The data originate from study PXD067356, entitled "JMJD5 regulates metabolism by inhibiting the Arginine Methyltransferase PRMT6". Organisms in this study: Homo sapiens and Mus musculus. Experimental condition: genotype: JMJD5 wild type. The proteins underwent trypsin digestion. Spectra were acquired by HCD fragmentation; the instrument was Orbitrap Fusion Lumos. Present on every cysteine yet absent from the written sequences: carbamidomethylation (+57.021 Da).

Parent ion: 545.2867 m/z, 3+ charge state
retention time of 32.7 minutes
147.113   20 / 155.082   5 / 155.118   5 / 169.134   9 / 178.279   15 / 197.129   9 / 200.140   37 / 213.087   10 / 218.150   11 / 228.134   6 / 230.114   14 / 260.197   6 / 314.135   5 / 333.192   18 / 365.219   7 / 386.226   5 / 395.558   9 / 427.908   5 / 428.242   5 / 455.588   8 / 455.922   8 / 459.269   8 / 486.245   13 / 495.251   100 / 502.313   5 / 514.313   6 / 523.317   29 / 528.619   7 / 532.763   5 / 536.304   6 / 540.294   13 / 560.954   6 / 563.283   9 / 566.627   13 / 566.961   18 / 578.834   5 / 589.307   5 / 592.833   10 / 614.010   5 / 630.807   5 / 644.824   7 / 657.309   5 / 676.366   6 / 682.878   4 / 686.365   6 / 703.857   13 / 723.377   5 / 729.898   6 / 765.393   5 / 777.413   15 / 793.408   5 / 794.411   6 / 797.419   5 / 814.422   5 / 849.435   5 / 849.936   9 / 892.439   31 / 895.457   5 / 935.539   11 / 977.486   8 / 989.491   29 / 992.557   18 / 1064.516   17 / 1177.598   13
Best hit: NITQLSYQSHMALK
Match probability: 90%
PTMs: none
Formula: C71H116N20O22S
Calculated mass: 1632.8294 Da
Error: +5.4 ppm
Backbone bonds with an ion: 8 of 13
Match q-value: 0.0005
Precursor neutral mass: 1632.838 Da
Marked peaks:
a2 200.140
y1 147.113
y9 1064.516
y12++ 703.857
y10 1177.598
y8 977.486
y11-NH3++ 644.824
b2 228.134
y6 686.365
y2 260.197
y9++ 532.763
y7 814.422
y10++ 589.307